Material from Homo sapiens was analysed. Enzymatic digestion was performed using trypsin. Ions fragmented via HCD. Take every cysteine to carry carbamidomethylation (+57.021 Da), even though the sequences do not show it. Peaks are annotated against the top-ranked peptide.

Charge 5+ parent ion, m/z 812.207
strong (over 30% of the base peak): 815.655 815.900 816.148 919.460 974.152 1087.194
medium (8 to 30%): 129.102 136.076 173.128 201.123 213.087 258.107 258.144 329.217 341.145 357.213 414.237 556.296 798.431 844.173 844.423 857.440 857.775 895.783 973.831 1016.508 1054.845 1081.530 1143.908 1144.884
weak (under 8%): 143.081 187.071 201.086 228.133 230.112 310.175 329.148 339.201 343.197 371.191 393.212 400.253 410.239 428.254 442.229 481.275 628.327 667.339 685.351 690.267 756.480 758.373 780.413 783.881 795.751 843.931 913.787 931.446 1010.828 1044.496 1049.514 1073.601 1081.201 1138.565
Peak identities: y2 +YK at 310.18 | y9++ at 556.30 | y22+++ at 857.44 | y23+++ +D at 895.78 | y24+++ +A at 919.46 | y26+++ +QY at 1016.51 | y27+++ +D at 1054.85 | y28+++ +P at 1087.19 | y30+++ +GL at 1143.91 | b2 +SL at 201.12 | b3 +G at 258.14 | b4 +V at 357.21 | b5 +A at 428.25 | b7 +AE at 628.33 | b8 +G at 685.35 | b9 +L at 798.43 | b12 +PDQ at 1138.57 | y1-H2O at 129.10 | b4-H2O at 339.20 | b5-H2O at 410.24 | b6-H2O at 481.28 | b8-H2O at 667.34 | b9-H2O at 780.41 | a2 at 173.13 | a4 at 329.22 | a5 at 400.25 | internal AA at 143.08 | internal EG at 187.07 | internal AE at 201.09 | internal PD at 213.09 | internal GVA at 228.13 | internal AEG at 258.11 | internal PDQ at 341.15 | internal VAAE at 371.19 | internal PDQYAD at 690.27 | immonium Y at 136.08 | y22+++ 13C at 857.78
Best candidate: SLGVAAEGLPDQYADGEAARVWQLYIGDTRSRTAEYK, 90%
Modifications: none; Molecular formula: C178H274N50O59; Calculated mass: 4055.9977 Da; Share of listed intensity explained: 53%; Protein: Glycine N-methyltransferase (GNMT, Q14749); Order taken from the database: S1-L2, A6-E7, G16-D28, T29-E35, Y36-K37